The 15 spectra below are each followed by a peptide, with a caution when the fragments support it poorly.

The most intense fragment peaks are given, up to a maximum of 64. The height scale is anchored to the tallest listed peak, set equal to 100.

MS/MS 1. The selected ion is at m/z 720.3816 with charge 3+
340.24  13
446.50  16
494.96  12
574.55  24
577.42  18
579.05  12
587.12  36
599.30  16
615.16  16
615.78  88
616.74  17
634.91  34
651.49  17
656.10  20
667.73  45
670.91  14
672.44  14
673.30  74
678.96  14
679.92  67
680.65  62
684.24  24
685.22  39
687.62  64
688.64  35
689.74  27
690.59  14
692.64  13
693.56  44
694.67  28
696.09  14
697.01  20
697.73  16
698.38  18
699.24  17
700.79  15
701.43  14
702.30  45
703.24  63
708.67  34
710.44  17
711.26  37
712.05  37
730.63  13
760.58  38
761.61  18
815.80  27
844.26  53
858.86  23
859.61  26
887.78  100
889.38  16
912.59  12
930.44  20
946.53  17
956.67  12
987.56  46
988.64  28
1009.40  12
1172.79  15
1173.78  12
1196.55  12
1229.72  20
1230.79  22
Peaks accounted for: no assignments
Peptide call: none found
Measured neutral mass: 2158.123 Da

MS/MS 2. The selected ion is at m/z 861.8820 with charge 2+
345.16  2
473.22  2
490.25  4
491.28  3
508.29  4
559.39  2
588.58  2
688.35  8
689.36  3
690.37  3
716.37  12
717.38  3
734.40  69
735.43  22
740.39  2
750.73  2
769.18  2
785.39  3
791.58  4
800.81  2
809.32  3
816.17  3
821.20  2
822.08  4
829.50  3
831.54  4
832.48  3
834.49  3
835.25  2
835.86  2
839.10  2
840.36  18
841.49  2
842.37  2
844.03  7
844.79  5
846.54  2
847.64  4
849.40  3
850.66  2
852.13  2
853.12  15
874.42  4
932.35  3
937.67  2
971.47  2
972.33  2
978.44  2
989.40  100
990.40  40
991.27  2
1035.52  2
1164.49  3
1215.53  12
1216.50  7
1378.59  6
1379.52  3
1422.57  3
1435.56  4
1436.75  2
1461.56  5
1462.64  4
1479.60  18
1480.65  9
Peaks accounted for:
y3: 345.16
y4-H2O: 490.25
y4: 508.29
b4: 559.39
b5: 688.35
b5 iso1: 689.36
y6-H2O: 716.37
y6: 734.40
y6 iso1: 735.43
y7-H2O: 831.54
y7: 849.40
parent-H2O²⁺: 853.12
b6: 874.42
b7-H2O: 971.47
b7: 989.40
b7 iso1: 990.40
y8: 1035.52
y9: 1164.49
b9: 1215.53
b9 iso1: 1216.50
b10: 1378.59
b10 iso1: 1379.52
y11: 1422.57
b11-H2O: 1461.56
b11: 1479.60
b11 iso1: 1480.65
Peptide call: (cam)-SREEEWDPEYTPK (more likely than not)
Measured neutral mass: 1721.749 Da

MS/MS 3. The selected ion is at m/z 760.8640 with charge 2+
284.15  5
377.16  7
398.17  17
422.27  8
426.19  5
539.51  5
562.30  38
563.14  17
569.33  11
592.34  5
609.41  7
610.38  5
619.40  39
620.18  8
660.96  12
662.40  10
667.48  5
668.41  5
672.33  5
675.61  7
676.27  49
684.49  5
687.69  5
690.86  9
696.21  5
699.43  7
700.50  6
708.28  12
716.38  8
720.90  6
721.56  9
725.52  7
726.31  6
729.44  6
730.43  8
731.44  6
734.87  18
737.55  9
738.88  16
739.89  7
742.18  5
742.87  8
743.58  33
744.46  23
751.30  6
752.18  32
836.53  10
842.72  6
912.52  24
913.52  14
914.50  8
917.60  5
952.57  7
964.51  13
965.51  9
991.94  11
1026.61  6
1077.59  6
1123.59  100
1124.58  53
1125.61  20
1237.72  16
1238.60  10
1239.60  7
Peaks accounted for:
b3: 284.15
b4: 398.17
y3: 422.27
y9²⁺: 562.30
y4: 569.33
b6-NH3: 592.34
b6: 609.41
y10²⁺: 619.40
y11²⁺: 676.27
y5: 684.49
y12-H2O²⁺: 716.38
y12²⁺: 725.52
parent-H2O²⁺: 752.18
y7: 912.52
y7 iso1: 913.52
b9: 952.57
y8: 1026.61
y9: 1123.59
y9 iso1: 1124.58
y10: 1237.72
y10 iso1: 1238.60
Peptide call: AVLNPNPMDFC(pam)TK (more likely than not)
Measured neutral mass: 1519.713 Da

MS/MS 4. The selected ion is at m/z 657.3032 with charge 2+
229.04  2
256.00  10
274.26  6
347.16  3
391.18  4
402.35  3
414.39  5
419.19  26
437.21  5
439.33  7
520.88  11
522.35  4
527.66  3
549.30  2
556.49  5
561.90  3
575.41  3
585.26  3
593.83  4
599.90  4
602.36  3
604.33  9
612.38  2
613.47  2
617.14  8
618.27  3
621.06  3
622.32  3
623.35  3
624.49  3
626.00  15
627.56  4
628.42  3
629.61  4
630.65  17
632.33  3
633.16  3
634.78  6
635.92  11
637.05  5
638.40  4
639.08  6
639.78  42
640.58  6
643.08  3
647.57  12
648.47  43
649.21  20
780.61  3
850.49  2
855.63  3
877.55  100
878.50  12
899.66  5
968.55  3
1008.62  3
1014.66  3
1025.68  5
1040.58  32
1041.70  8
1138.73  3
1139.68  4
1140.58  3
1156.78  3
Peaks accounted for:
b2-H2O: 256.00
b2: 274.26
b3-H2O: 419.19
b3: 437.21
y8²⁺: 520.88
y4: 522.35
parent-H2O²⁺: 648.47
parent-NH3²⁺: 649.21
y6: 780.61
y7: 877.55
y7 iso1: 878.50
b8-H2O: 1008.62
y8: 1040.58
y8 iso1: 1041.70
b9: 1139.68
b9 iso1: 1140.58
Peptide call: (cam)-DTYPEEYALR (less likely); alternatively D(cam)TYPEEYALR (less likely)
Localization is not certain.
Measured neutral mass: 1312.592 Da

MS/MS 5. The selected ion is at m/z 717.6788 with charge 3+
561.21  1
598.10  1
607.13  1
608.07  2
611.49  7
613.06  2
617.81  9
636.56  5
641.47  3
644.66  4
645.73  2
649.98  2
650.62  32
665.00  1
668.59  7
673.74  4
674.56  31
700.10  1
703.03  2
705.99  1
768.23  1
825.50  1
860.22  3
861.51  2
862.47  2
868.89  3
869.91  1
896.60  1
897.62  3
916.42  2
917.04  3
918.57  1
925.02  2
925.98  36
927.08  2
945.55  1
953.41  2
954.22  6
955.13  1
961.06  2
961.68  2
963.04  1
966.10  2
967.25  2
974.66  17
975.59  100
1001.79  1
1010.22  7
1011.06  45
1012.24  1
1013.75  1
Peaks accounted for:
b19³⁺: 650.62
b17²⁺: 868.89
y9: 974.66
Peptide call: LN(deam)PHKDNDGGAGDLEDSLVAL (about even); alternatively LNPHKDN(deam)DGGAGDLEDSLVAL (less likely)
Localization is not certain.
Measured neutral mass: 2150.015 Da

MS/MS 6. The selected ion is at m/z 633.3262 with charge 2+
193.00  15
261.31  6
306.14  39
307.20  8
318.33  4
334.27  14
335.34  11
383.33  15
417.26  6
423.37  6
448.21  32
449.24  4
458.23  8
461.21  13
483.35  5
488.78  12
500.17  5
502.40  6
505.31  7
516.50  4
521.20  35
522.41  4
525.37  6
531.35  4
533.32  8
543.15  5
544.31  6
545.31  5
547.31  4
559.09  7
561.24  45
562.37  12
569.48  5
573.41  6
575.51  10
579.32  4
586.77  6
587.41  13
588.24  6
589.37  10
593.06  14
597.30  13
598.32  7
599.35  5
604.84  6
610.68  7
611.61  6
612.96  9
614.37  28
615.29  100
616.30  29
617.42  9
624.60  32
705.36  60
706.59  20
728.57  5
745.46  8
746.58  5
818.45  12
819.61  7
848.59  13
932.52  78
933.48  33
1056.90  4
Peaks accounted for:
a1: 193.00
a2: 306.14
b2: 334.27
b3: 448.21
b3 iso1: 449.24
y3: 521.20
a4: 533.32
b4-NH3: 544.31
b4: 561.24
b4 iso1: 562.37
b5-H2O: 614.37
b5-NH3: 615.29
b5-NH3 iso1: 616.30
parent-H2O²⁺: 624.60
y5: 705.36
b6: 745.46
b6 iso1: 746.58
y6: 818.45
y6 iso1: 819.61
y7: 932.52
y7 iso1: 933.48
Peptide call: (cam)-YLNIALWC(cam)R (about even)
Measured neutral mass: 1264.638 Da

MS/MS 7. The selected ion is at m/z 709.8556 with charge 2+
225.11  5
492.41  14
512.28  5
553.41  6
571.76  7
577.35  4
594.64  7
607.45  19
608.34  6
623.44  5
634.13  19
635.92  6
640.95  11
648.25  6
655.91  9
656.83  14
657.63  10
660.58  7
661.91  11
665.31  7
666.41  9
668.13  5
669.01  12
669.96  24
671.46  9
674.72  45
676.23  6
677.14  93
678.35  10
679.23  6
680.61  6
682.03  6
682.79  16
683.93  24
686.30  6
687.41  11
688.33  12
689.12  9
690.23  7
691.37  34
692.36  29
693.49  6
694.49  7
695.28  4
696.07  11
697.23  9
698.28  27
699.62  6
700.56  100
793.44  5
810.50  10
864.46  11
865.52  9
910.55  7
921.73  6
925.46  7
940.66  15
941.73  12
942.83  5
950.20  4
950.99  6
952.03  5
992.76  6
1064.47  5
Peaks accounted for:
b2: 225.11
y4: 492.41
b5: 553.41
y5: 607.45
y5 iso1: 608.34
b8: 810.50
y8: 864.46
b9: 925.46
y9: 992.76
Peptide call: HSEAKAADDGLFR picked at isotope +2 (highly likely)
Mods: none | Calculated monoisotopic mass: 1415.6793 Da | Explained intensity: 10% | Source protein: Probable helicase senataxin (Setx, A2AKX3) | Measured neutral mass: 1417.697 Da (M+2 peak) | Residues the ladder does not order: H1-S2, E3-A4, A6-D8, G10-R13

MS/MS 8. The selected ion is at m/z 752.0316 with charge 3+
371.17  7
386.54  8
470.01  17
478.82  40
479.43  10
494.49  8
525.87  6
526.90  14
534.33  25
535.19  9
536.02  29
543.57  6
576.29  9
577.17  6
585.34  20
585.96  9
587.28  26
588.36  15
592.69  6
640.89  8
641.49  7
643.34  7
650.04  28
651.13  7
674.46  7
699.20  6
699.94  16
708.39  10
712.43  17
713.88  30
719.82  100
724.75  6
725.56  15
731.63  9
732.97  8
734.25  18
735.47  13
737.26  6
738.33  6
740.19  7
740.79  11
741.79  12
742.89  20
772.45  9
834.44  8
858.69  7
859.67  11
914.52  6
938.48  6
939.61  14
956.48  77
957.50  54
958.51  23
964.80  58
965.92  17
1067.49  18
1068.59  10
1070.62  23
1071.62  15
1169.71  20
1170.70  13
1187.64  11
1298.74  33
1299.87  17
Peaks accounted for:
b4-H2O: 371.17
b10-H2O²⁺: 526.90
b10²⁺: 536.02
y10²⁺: 543.57
b11-H2O²⁺: 576.29
b11²⁺: 585.34
y11²⁺: 592.69
y12²⁺: 643.34
b7: 737.26
y8: 914.52
b10: 1070.62
b10 iso1: 1071.62
b11: 1169.71
b11 iso1: 1170.70
Peptide call: GAFISNFTMTVNGMTFTSSIK (less likely); alternatively ESPRDQKPEARTSEGGPAAAQA picked at isotope +1 (less likely)
More than one peptide fits the precursor and some of the fragments.
Measured neutral mass: 2253.073 Da

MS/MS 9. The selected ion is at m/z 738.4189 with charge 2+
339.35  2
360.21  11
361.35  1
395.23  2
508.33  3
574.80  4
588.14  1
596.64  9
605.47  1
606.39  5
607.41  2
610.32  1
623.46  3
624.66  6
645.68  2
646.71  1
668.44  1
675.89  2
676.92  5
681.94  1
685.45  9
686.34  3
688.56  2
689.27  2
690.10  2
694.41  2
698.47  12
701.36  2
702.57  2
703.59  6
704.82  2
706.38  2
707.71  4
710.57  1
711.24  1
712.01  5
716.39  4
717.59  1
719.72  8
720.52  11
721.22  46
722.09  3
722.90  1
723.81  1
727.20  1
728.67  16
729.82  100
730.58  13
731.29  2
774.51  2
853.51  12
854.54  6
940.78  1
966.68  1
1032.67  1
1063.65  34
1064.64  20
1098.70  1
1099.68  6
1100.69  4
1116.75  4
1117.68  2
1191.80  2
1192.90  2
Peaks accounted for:
y3: 360.21
y3 iso1: 361.35
b3-H2O: 395.23
y11²⁺: 596.64
b5-NH3: 606.39
b5-NH3 iso1: 607.41
b5: 623.46
y6: 685.45
y6 iso1: 686.34
b6-NH3: 703.59
b6: 720.52
parent-H2O²⁺: 729.82
b7-NH3: 774.51
y8: 853.51
y8 iso1: 854.54
y10: 1063.65
y10 iso1: 1064.64
b10-NH3: 1099.68
b10-NH3 iso1: 1100.69
b10: 1116.75
b10 iso1: 1117.68
y11: 1191.80
y11 iso1: 1192.90
Peptide call: (cam)-QVKPLPAPLDGQR (more likely than not)
Measured neutral mass: 1474.823 Da

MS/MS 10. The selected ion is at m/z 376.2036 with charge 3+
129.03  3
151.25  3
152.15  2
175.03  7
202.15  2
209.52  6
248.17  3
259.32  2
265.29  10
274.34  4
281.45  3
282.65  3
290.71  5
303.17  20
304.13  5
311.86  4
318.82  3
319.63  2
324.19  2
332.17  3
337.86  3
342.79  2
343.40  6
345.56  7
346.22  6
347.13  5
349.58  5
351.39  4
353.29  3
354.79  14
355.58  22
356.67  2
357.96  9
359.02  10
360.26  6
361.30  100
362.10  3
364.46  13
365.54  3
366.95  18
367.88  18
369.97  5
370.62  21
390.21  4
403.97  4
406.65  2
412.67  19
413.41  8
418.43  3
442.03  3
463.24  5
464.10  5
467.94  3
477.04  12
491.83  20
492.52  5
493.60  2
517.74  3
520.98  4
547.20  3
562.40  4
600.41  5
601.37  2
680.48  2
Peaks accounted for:
y1: 175.03
b2: 202.15
y4-H2O²⁺: 265.29
y2: 303.17
b6²⁺: 355.58
parent-H2O³⁺: 370.62
b7²⁺: 412.67
b8²⁺: 477.04
y8²⁺: 491.83
y4: 547.20
Peptide call: (cam)-SGLKHEDKR (highly likely)
Mods: carbamidomethylation on the N-terminus | Calculated monoisotopic mass: 1125.5891 Da | Explained intensity: 27% | Source protein: SERPINE1 mRNA-binding protein 1 (Serbp1, Q9CY58) | Measured neutral mass: 1125.589 Da | Residues the ladder does not order: L3-H5

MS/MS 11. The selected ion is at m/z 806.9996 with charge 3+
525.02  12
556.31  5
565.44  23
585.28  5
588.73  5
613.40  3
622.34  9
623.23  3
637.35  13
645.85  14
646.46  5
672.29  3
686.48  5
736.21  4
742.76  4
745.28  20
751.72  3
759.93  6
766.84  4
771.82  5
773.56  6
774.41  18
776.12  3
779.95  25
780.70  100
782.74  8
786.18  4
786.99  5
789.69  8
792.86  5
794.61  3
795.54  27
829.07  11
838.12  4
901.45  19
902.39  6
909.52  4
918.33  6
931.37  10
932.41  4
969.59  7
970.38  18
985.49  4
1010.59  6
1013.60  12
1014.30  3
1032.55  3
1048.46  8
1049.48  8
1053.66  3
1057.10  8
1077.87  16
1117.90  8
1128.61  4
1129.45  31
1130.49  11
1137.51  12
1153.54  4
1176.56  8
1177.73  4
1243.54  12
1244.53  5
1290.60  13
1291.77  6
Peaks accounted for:
b8²⁺: 525.02
y8²⁺: 565.44
y4: 585.28
y9²⁺: 622.34
b10²⁺: 645.85
b5: 672.29
y10²⁺: 686.48
y5: 745.28
y11²⁺: 759.93
b13-H2O²⁺: 829.07
b7: 901.45
b7 iso1: 902.39
y6: 931.37
y6 iso1: 932.41
y7: 1032.55
b8: 1048.46
b16²⁺: 1057.10
y8: 1129.45
y8 iso1: 1130.49
b9: 1176.56
b9 iso1: 1177.73
y9: 1243.54
y9 iso1: 1244.53
b10: 1290.60
b10 iso1: 1291.77
Peptide call: H(cam)SFQDTQFQNPTWC(cam)DYC(cam)K (less likely); alternatively (cam)-HSFQDTQFQNPTWC(cam)DYC(cam)K (less likely); alternatively HSFQD(cam)TQFQNPTWC(cam)DYC(cam)K (less likely)
Localization is not certain.
Measured neutral mass: 2417.977 Da

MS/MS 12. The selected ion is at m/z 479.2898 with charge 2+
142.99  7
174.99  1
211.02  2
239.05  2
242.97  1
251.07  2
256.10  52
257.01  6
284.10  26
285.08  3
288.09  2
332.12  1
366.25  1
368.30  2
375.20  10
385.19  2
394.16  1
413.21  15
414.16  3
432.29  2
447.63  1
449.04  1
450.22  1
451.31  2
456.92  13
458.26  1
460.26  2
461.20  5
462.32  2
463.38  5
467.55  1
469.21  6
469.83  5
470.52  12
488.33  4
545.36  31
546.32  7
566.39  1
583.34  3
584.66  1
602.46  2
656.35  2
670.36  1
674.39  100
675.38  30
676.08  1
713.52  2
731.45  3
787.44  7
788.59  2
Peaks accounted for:
a2: 256.10
b2: 284.10
y2: 288.09
y3: 375.20
a3: 385.19
b3: 413.21
b3 iso1: 414.16
parent-H2O²⁺: 470.52
y4: 488.33
y5: 545.36
y5 iso1: 546.32
b5: 583.34
b6: 670.36
y6: 674.39
y6 iso1: 675.38
y7: 787.44
y7 iso1: 788.59
Peptide call: (cam)-LLEGLSLR (highly likely)
Mods: carbamidomethylation on the N-terminus | Calculated monoisotopic mass: 956.5655 Da | Explained intensity: 77% | Source protein: PDZ domain-containing protein 8 (Pdzd8, B9EJ80) | Measured neutral mass: 956.565 Da | Residues the ladder does not order: L7-R8

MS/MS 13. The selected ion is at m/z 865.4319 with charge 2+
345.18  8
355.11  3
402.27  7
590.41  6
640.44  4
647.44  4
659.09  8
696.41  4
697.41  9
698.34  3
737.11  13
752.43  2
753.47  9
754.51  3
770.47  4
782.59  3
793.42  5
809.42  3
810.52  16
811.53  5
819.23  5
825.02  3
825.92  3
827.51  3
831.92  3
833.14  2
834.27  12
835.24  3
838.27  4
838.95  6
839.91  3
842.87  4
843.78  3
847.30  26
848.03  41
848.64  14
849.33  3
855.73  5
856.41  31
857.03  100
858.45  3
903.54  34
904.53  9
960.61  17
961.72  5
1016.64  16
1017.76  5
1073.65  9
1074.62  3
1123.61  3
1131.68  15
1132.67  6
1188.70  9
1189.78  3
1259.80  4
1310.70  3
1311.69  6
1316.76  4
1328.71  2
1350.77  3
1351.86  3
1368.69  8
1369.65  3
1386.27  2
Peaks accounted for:
y3: 345.18
y6: 590.41
y12²⁺: 659.09
b6-H2O: 696.41
b6-NH3: 697.41
b6-NH3 iso1: 698.34
y14²⁺: 737.11
b7-H2O: 809.42
b7-NH3: 810.52
b7-NH3 iso1: 811.53
b7: 827.51
parent-H2O²⁺: 856.41
y9: 903.54
y9 iso1: 904.53
y10: 1016.64
y10 iso1: 1017.76
b10-NH3: 1123.61
y11: 1188.70
y11 iso1: 1189.78
y12: 1316.76
b13-NH3: 1368.69
b13-NH3 iso1: 1369.65
Peptide call: QEGVKD(cam)LPSESSAPTK (less likely); alternatively QEGVK(cam)DLPSESSAPTK (less likely)
Localization is not certain.
Measured neutral mass: 1728.849 Da

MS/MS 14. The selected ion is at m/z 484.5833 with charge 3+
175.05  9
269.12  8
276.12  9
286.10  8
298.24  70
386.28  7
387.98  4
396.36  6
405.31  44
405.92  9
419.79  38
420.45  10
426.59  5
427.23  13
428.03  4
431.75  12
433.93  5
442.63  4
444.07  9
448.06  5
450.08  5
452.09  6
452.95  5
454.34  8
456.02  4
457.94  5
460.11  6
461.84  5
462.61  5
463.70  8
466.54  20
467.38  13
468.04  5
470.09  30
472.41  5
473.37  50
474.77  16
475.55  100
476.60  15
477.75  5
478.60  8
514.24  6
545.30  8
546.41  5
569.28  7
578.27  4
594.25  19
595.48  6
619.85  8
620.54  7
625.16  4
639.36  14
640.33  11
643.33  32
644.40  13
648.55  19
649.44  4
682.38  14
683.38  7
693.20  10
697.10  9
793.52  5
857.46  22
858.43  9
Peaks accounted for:
y1: 175.05
y4²⁺ or b2-NH3: 298.24
b3: 386.28
y6²⁺: 405.31
b7-H2O²⁺: 420.45
y7²⁺: 470.09
b4: 514.24
y9²⁺: 569.28
y4-NH3: 578.27
y10²⁺: 619.85
b10²⁺: 639.36
b5: 643.33
b5 iso1: 644.40
b7: 857.46
b7 iso1: 858.43
Peptide call: (cam)-RTAQEVDTYRR (more likely than not)
Measured neutral mass: 1450.728 Da

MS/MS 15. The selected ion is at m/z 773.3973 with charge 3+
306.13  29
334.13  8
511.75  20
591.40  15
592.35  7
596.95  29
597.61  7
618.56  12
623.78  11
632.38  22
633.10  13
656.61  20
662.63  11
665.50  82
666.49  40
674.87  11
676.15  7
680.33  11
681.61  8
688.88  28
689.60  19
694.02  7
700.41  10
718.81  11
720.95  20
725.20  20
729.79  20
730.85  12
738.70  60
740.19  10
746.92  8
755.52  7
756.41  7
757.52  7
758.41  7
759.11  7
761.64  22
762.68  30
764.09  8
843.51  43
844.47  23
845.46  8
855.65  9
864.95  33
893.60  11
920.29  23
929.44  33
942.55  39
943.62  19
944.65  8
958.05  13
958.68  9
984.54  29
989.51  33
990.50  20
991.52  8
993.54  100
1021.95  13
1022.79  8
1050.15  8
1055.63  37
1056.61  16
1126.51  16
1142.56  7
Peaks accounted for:
a2: 306.13
b2: 334.13
b4: 591.40
b4 iso1: 592.35
y10²⁺: 596.95
y5: 632.38
y17³⁺: 662.63
y11²⁺: 665.50
b11²⁺: 688.88
b12²⁺: 738.70
y7: 843.51
y7 iso1: 844.47
y15-H2O²⁺: 855.65
b15²⁺: 893.60
y16²⁺: 929.44
y8: 942.55
y8 iso1: 943.62
b16²⁺: 958.05
b8: 989.51
b8 iso1: 990.50
b17²⁺: 1021.95
y9: 1055.63
y9 iso1: 1056.61
b9: 1126.51
Peptide call: (cam)-YLKEGEPDHHIVPNVEKEK (more likely than not)
Measured neutral mass: 2317.170 Da

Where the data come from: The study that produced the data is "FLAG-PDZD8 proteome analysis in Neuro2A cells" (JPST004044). Species sampled: Mus musculus. The study identifies proteins that associate with PDZD8 in mouse neuroblastoma Neuro2A cells. FLAG-PDZD8 complexes were immunopurified from cells stably expressing FLAG-PDZD8 or a control vector, and peptides found in the control were subtracted to define PDZD8 interactors. FLAG immunopurification from whole cell extracts, SDS-PAGE with silver staining, shotgun LC-MS/MS on an LTQ Orbitrap. The sample was digested using trypsin. MS/MS acquired on LTQ Orbitrap. Fragment masses are of low resolution, good to about 0.5 m/z.